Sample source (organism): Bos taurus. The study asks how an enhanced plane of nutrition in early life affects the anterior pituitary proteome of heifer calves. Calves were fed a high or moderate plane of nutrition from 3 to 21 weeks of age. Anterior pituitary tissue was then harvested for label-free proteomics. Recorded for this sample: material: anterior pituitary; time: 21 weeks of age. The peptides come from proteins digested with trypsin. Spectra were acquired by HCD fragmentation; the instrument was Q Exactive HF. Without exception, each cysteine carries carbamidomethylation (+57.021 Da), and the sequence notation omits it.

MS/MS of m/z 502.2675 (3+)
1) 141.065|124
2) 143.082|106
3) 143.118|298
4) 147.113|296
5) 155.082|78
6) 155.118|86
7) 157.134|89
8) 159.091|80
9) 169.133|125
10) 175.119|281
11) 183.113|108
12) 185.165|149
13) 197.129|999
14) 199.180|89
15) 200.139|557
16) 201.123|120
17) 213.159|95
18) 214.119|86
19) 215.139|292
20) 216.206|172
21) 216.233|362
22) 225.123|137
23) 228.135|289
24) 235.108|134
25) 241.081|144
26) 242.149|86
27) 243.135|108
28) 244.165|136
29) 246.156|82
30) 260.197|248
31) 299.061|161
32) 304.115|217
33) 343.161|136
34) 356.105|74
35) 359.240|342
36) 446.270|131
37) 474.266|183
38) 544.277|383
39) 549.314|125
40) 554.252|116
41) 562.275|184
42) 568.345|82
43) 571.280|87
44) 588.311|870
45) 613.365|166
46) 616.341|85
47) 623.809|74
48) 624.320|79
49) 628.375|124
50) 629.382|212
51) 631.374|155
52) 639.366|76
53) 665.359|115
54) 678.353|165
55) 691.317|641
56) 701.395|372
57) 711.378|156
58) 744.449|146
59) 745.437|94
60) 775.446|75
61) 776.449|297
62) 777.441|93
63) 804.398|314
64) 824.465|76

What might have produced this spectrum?
NRYQELINDIAR
Estimated probability: 99%
Could also be: none

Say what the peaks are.
175.119  y1
246.156  y2
343.161  IND internal
359.240  y3
474.266  y4
562.275  b4
571.280  y5-NH3
588.311  y5
691.317  b5
701.395  y6
804.398  b6

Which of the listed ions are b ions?
b4, b5 and b6.

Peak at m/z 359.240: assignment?
That peak, m/z 359.240, is y3: the last 3 residues (IAR), charge 1+.

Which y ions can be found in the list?
y1, y2, y3, y4, y5 and y6.

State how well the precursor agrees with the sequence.
The calculated m/z is 502.2671, so the error is +0.9 ppm.